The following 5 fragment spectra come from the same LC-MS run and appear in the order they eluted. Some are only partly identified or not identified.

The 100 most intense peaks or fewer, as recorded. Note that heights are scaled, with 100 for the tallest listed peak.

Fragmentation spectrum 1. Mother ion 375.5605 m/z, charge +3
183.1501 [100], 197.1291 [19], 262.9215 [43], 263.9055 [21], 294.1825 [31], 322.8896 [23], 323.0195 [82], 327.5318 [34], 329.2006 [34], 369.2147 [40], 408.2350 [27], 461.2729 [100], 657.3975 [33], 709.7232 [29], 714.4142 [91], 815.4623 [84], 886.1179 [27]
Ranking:
- VPLTGPVK(cam)EK (tentative)
- VPLTGPVKE(cam)K (doubtful)
Observed mass: 1123.660 Da
Peak labels for the leading candidate: 461.2729 (y3+); 714.4142 (y6+); 815.4623 (y7+); 369.2147 (internal PLTG); 329.2006 (y5++); 657.3975 (y5+); 408.2350 (y7++); 197.1291 (b2+)

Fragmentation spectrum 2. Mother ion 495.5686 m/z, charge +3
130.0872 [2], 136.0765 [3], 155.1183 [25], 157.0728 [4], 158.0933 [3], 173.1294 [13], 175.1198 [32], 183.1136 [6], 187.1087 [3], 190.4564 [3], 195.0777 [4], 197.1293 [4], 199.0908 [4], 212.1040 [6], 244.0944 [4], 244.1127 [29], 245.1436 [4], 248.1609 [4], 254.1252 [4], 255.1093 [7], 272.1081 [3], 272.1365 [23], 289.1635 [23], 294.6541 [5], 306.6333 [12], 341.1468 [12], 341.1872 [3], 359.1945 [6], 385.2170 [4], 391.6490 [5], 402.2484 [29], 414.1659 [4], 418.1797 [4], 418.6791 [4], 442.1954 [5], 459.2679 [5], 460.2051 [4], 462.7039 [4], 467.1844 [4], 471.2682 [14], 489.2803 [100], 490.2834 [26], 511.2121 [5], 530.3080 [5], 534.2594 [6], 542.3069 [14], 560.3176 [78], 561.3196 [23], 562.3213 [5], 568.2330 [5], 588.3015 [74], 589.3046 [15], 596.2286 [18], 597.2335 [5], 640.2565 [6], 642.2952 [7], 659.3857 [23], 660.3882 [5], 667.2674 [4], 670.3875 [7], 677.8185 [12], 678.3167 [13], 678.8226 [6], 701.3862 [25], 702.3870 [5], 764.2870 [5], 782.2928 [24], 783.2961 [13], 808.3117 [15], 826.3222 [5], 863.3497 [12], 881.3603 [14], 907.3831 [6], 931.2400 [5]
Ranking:
- KATDAEADVASLNR with an aluminium ion in place of three protons (+23.958 Da) (unlocalised) (fairly confident)
Observed mass: 1483.684 Da
Peak labels: 489.2803 (y4+); 560.3176 (y5+); 175.1198 (y1+); 402.2484 (y3+); 490.2834 (y4+ isotope); 272.1365 (y2-NH3+); 561.3196 (y5+ isotope); 659.3857 (y6+); 289.1635 (y2+); 808.3117 (b8-H2O+); 542.3069 (y5-H2O+); 471.2682 (y4-H2O+); 907.3831 (b9-H2O+); 183.1136 (b2-NH3+); 640.2565 (b6+); 511.2121 (b5+); 826.3222 (b8+); 660.3882 (y6+ isotope); 562.3213 (y5+ 2nd isotope); 245.1436 (y4++); 385.2170 (y3-NH3+); 158.0933 (y1-NH3+)

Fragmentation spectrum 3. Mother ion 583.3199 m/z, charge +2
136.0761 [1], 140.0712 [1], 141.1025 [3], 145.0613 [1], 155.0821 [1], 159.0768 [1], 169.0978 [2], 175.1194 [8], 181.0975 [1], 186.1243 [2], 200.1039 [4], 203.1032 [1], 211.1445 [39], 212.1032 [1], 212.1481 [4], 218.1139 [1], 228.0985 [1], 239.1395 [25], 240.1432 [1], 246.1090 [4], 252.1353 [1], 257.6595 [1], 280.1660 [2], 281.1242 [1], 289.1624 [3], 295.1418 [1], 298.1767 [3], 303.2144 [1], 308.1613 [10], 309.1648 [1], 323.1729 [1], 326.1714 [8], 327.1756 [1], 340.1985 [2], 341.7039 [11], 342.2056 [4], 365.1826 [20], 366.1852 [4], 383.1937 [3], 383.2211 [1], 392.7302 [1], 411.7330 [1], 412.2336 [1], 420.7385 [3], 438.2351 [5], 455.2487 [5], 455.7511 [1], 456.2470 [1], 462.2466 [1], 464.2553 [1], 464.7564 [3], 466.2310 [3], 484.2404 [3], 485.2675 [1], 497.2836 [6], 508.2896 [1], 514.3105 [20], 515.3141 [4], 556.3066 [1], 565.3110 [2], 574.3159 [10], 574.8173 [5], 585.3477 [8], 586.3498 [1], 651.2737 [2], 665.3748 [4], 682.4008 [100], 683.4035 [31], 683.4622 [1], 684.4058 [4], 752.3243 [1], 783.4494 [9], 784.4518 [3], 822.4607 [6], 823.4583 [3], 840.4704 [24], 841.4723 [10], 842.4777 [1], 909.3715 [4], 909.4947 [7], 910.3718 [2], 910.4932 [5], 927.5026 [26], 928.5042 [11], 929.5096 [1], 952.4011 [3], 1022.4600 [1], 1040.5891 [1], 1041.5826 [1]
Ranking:
- (fo)-PLSGTPAPNKR (fairly confident)
Bonds covered: 9 of 10
Observed mass: 1164.625 Da
Peak labels: 682.4008 (y6+); 211.1445 (a2+); 683.4035 (y6+ isotope); 927.5026 (y9+); 239.1395 (b2+); 840.4704 (y8+); 514.3105 (y4+); 365.1826 (b4-H2O+); 928.5042 (y9+ isotope); 341.7039 (y6++); 308.1613 (b3-H2O+); 841.4723 (y8+ isotope); 574.3159 (parent-H2O++); 783.4494 (y7+); 175.1194 (y1+); 326.1714 (b3+); 585.3477 (y5+); 909.4947 (y9-H2O+); 822.4607 (y8-H2O+); 497.2836 (y4-NH3+); 574.8173 (parent-H2O++ isotope); 910.4932 (y9-H2O+ isotope); 455.2487 (y9-H2O++); 212.1481 (a2+ isotope); 246.1090 (internal SGT); 366.1852 (b4-H2O+ isotope); 515.3141 (y4+ isotope); 342.2056 (y6++ isotope); 684.4058 (y6+ 2nd isotope); 665.3748 (y6-NH3+); 141.1025 (internal PA-CO); 484.2404 (b5+); 784.4518 (y7+ isotope); 823.4583 (y8-H2O+ isotope); 383.1937 (b4+); 298.1767 (a3+); 420.7385 (y8++); 466.2310 (b5-H2O+); 340.1985 (internal PNK); 169.0978 (internal PA); 212.1032 (internal PN); 464.2553 (y9++); 842.4777 (y8+ 2nd isotope); 586.3498 (y5+ isotope); 929.5096 (y9+ 2nd isotope); 508.2896 (internal PAPNK); 455.7511 (y9-H2O++ isotope); 456.2470 (a5+); 411.7330 (y8-H2O++); 303.2144 (y2+); 228.0985 (internal SGT-H2O); 1040.5891 (y10+); 240.1432 (b2+ isotope); 327.1756 (b3+ isotope); 383.2211 (y7-H2O++); 412.2336 (y8-H2O++ isotope); 309.1648 (b3-H2O+ isotope); 145.0613 (internal SG); 159.0768 (internal GT)

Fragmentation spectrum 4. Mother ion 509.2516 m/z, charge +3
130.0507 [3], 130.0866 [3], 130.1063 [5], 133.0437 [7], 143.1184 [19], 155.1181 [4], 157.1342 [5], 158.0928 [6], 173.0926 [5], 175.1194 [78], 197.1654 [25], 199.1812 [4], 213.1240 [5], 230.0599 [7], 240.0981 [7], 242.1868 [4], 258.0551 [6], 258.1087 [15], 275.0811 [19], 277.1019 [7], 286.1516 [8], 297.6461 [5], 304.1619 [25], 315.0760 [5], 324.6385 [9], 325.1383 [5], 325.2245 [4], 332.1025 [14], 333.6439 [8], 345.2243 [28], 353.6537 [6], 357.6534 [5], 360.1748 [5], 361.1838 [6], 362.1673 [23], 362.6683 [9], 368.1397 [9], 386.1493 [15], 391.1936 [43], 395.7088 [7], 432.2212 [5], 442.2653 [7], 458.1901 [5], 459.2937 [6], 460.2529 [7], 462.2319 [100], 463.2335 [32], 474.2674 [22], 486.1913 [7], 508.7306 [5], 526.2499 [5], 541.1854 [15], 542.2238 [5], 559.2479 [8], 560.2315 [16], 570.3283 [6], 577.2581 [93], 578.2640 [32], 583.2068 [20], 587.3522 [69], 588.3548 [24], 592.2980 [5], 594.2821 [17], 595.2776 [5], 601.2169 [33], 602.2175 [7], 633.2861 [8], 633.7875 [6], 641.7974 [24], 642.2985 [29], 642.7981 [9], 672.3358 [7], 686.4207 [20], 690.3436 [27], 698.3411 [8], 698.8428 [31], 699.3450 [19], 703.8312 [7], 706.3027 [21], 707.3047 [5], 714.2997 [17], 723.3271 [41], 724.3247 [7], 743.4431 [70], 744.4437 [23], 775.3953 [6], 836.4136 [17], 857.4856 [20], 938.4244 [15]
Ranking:
- KIAEQELLDASER plus an aluminium ion in place of three protons (+23.958 Da), site not determined (fairly confident)
Observed mass: 1524.733 Da
Peak labels: 462.2319 (y4+); 577.2581 (y5+); 175.1194 (y1+); 391.1936 (y3+); 723.3271 (b6+); 578.2640 (y5+ isotope); 463.2335 (y4+ isotope); 690.3436 (y6+); 304.1619 (y2+); 362.1673 (b6++); 706.3027 (b6-NH3+); 836.4136 (b7+); 594.2821 (b5+); 560.2315 (y5-NH3+); 258.1087 (internal QE); 362.6683 (b6++ isotope); 286.1516 (y2-H2O+); 559.2479 (y5-H2O+); 672.3358 (y6-H2O+); 240.0981 (internal QE-H2O); 724.3247 (b6+ isotope); 158.0928 (y1-NH3+); 353.6537 (b6-NH3++); 707.3047 (b6-NH3+ isotope); 297.6461 (b5++); 242.1868 (b2+)

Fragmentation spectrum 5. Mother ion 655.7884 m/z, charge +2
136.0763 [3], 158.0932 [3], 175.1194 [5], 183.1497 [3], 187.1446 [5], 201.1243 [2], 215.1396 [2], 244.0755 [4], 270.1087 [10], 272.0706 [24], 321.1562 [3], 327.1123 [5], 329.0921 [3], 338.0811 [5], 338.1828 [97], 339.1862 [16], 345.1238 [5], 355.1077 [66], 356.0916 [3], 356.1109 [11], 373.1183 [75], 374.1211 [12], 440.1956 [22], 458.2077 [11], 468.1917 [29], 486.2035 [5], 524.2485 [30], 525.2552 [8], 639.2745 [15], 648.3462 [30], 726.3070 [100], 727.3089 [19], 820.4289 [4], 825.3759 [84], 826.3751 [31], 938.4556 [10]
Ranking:
- C(cam)Q(-nh3)TLVSDADYR (leaning)
Observed mass: 1309.562 Da
Peak labels: 726.3070 (y6+); 338.1828 (y2+); 825.3759 (y7+); 373.1183 (b3+); 355.1077 (b3-H2O+); 826.3751 (y7+ isotope); 524.2485 (y4+); 468.1917 (b4-H2O+); 272.0706 (b2+); 727.3089 (y6+ isotope); 339.1862 (y2+ isotope); 639.2745 (y5+); 374.1211 (b3+ isotope); 458.2077 (a4+); 356.1109 (b3-H2O+ isotope); 938.4556 (y8+); 525.2552 (y4+ isotope); 175.1194 (y1+); 345.1238 (a3+); 486.2035 (b4+); 187.1446 (internal TL-CO); 244.0755 (a2+); 136.0763 (imm(Y)); 356.0916 (b3-NH3+); 321.1562 (y2-NH3+); 158.0932 (y1-NH3+); 215.1396 (internal TL)

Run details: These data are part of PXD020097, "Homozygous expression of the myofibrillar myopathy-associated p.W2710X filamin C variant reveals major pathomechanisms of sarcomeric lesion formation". The biological source of the sample is Mus musculus. Conditions of this sample: material: soleus muscle fiber sarcoplasm, laser-microdissected; extract: tryptic digest. Digestion was done with trypsin. The data come from Q Exactive.